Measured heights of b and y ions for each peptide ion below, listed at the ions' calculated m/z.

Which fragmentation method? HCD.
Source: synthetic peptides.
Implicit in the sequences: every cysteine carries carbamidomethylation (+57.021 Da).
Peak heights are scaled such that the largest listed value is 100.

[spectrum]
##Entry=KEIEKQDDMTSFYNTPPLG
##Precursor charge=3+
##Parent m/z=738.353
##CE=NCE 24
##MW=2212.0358
# peak_mz	Rel. Int.	annotation
189.123	6	y2
286.176	27	y3
371.229	2	b3
383.229	100	y4
484.277	6	y5
500.271	4	b4
559.263	2	b9++
598.320	2	y6
609.787	2	b10++
653.303	4	b11++
726.837	6	b12++
808.369	7	b13++
857.393	3	y15++
865.391	21	b14++
915.914	64	b15++
964.441	9	b16++

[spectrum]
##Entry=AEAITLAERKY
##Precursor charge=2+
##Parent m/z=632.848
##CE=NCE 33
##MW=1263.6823
# peak_mz	Rel. Int.	annotation
182.081	1	y1
201.087	57	b2
272.124	70	b3
310.176	3	y2
385.208	5	b4
390.224	2	y6++
440.748	10	y7++
466.277	9	y3
486.256	6	b5
497.290	8	y8++
532.809	14	y9++
595.320	11	y4
597.330	4	y10++
599.340	2	b6
666.357	41	y5
779.441	35	y6
880.489	100	y7
955.521	2	b9
993.573	17	y8
1064.610	19	y9

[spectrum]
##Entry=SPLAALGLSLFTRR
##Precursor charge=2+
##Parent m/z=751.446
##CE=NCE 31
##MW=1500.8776
# peak_mz	Rel. Int.	annotation
175.119	100	y1
185.092	26	b2
298.176	50	b3
369.213	42	b4
440.250	62	b5
553.334	34	b6
579.336	15	y4
602.862	8	y11++
610.356	27	b7
659.404	17	y12++
692.420	11	y5
707.930	15	y13++
779.452	23	y6
892.536	12	y7
949.558	41	y8
1062.642	24	y9
1133.679	20	y10
1204.716	16	y11
1327.773	44	b13

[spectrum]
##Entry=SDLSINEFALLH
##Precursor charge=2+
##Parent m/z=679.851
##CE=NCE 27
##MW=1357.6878
# peak_mz	Rel. Int.	annotation
156.077	26	y1
203.066	27	b2
269.161	19	y2
316.150	35	b3
382.245	24	y3
403.182	32	b4
453.282	19	y4
578.822	9	y10++
600.350	32	y5
729.393	17	y6
843.436	100	y7
956.520	49	y8
1043.552	84	y9

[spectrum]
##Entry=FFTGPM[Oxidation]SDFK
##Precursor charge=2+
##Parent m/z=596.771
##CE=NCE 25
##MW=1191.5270
# peak_mz	Rel. Int.	annotation
147.113	3	y1
294.181	20	y2
295.144	45	b2
370.668	6	y6++
396.192	12	b3
399.179	3	y7++
449.702	37	y8++
453.213	2	b4
496.240	4	y4
523.237	8	y9++
740.328	17	y6
797.350	40	y7
898.398	100	y8
1045.466	7	y9

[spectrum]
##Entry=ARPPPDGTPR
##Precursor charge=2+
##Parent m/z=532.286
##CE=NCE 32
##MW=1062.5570
# peak_mz	Rel. Int.	annotation
228.146	55	b2
370.190	10	y7++
418.717	25	y8++
430.241	65	y4
634.331	50	b6
792.400	15	b8
836.426	100	y8

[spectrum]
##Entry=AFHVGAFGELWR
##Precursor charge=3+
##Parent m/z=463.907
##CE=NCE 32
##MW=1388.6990
# peak_mz	Rel. Int.	annotation
175.119	44	y1
219.113	1	b2
237.645	8	y3++
356.172	45	b3
361.198	79	y2
404.211	2	y6++
455.240	14	b4
474.282	93	y3
512.262	29	b5
583.299	58	b6
586.304	4	y10++
603.325	34	y4
660.346	100	y5
730.367	7	b7
787.389	14	b8
807.415	5	y6
916.431	9	b9
935.473	3	y8
1034.542	1	y9

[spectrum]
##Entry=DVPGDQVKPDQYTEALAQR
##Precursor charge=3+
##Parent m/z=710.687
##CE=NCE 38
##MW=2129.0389
# peak_mz	Rel. Int.	annotation
175.119	99	y1
215.103	18	b2
303.178	17	y2
374.215	50	y3
487.299	48	y4
558.336	99	y5
646.318	12	y11++
687.378	86	y6
710.365	62	y12++
759.899	5	y13++
788.426	100	y7
823.928	5	y14++
909.953	6	y16++
951.489	40	y8
958.479	10	y17++
1079.548	30	y9
1194.575	10	y10
1291.628	80	y11
1419.723	7	y12

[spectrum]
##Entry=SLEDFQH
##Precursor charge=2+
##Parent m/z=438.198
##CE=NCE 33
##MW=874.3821
# peak_mz	Rel. Int.	annotation
156.077	100	y1
201.123	31	b2
284.135	11	y2
330.166	1	b3
431.204	17	y3
445.193	2	b4
546.231	20	y4
675.273	37	y5
788.357	1	y6

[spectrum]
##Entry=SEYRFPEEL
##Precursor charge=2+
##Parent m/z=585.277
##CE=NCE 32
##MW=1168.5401
# peak_mz	Rel. Int.	annotation
132.102	36	y1
217.082	30	b2
390.687	11	b6++
536.246	38	b4
634.308	9	y5
683.315	44	b5
790.409	16	y6
909.410	100	b7
953.473	68	y7
1038.453	54	b8

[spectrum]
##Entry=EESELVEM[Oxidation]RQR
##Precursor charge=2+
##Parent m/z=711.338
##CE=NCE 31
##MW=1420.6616
# peak_mz	Rel. Int.	annotation
175.119	48	y1
259.092	30	b2
303.178	27	y2
346.124	15	b3
474.258	55	y7++
475.167	21	b4
560.253	15	b9++
582.296	100	y9++
588.251	27	b5
606.314	36	y4
646.817	48	y10++
687.320	18	b6
735.357	6	y5
1247.557	15	b10

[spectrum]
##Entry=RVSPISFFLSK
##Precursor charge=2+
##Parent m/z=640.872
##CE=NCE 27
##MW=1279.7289
# peak_mz	Rel. Int.	annotation
147.113	1	y1
234.145	4	y2
347.229	1	y3
641.366	100	y5
787.446	2	b7
934.515	3	b8
1047.599	3	b9
1134.631	1	b10

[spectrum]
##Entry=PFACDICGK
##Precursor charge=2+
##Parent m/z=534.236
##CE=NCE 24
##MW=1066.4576
# peak_mz	Rel. Int.	annotation
147.113	3	y1
204.134	7	y2
245.128	39	b2
316.166	12	b3
364.165	11	y3
476.196	3	b4
477.249	12	y4
485.710	6	y8++
591.223	12	b5
592.276	7	y5
704.307	4	b6
752.307	25	y6
823.344	100	y7
864.338	3	b7
970.412	44	y8

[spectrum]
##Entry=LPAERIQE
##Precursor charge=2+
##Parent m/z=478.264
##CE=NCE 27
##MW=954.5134
# peak_mz	Rel. Int.	annotation
148.060	3	y1
211.144	5	b2
276.119	1	y2
404.737	3	b7++
421.722	100	y7++
545.304	2	y4
567.325	2	b5
674.347	8	y5
745.384	29	y6
808.468	1	b7
842.437	23	y7